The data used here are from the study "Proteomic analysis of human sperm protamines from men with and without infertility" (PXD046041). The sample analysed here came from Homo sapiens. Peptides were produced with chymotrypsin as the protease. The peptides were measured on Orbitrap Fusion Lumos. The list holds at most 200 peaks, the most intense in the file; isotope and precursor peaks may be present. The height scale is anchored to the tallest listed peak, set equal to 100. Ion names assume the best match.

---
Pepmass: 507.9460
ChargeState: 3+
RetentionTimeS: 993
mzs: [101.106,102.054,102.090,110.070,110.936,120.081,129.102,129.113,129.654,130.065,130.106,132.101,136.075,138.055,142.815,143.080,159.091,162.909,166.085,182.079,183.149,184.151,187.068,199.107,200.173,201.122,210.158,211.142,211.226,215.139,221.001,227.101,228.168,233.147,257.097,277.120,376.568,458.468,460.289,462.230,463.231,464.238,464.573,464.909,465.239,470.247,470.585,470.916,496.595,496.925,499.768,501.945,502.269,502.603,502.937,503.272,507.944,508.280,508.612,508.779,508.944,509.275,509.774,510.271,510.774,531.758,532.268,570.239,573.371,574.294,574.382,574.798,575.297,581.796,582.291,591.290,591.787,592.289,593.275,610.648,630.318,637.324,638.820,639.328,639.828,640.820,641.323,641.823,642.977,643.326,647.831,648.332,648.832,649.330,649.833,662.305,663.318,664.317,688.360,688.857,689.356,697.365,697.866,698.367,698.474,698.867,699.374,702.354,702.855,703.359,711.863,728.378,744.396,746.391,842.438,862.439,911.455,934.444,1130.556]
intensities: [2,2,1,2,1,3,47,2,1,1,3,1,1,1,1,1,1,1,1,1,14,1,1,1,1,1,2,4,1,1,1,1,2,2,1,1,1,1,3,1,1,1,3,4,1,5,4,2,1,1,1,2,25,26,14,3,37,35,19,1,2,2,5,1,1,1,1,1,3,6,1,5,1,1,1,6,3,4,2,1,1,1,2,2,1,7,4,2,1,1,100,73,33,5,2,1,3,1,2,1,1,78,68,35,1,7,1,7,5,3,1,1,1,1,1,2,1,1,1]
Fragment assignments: 101.106 is a1, 102.054 is imm. E, 120.081 is imm. F, 129.113 is imm. R, 132.101 is y1, 200.173 is a2, 210.158 is b2-H2O, 211.142 is b2-NH3, 215.139 is y2-H2O, 228.168 is b2, 233.147 is y2, 460.289 is y4, 501.945 is precursor-H2O^3+, 502.269 is precursor-NH3^3+, 502.603 is precursor-NH3^3+ 13C, 502.937 is precursor-NH3^3+ 13C2, 503.272 is precursor-NH3^3+ 13C3, 507.944 is precursor^3+, 508.280 is precursor^3+ 13C, 508.612 is precursor^3+ 13C2, 508.944 is precursor^3+ 13C3, 509.774 is y8^2+, 510.271 is y8^2+ 13C, 510.774 is y8^2+ 13C2, 573.371 is y5, 574.294 is y9^2+, 574.798 is y9^2+ 13C, 575.297 is y9^2+ 13C2, 638.820 is y10-H2O^2+, 639.328 is y10-NH3^2+, 639.828 is y10-NH3^2+ 13C, 647.831 is y10^2+, 648.332 is y10^2+ 13C, 648.832 is y10^2+ 13C2, 649.330 is y10^2+ 13C3, 688.360 is y11-H2O^2+, 688.857 is y11-H2O^2+ 13C, 689.356 is y11-H2O^2+ 13C2, 697.365 is y11^2+, 697.866 is y11^2+ 13C, 698.367 is y11^2+ 13C2, 698.867 is y11^2+ 13C3, 862.439 is y7, 1130.556 is y9-NH3
Candidate peptides:
1) KVFERC[Carbamidomethyl]ELARTL: secure
PTMs: carbamidomethylation on C6
Monoisotopic mass: 1520.8133 Da
Share of listed intensity explained: 77%
Source protein: Lysozyme C (LYZ, P61626)
Precursor neutral mass: 1520.816 Da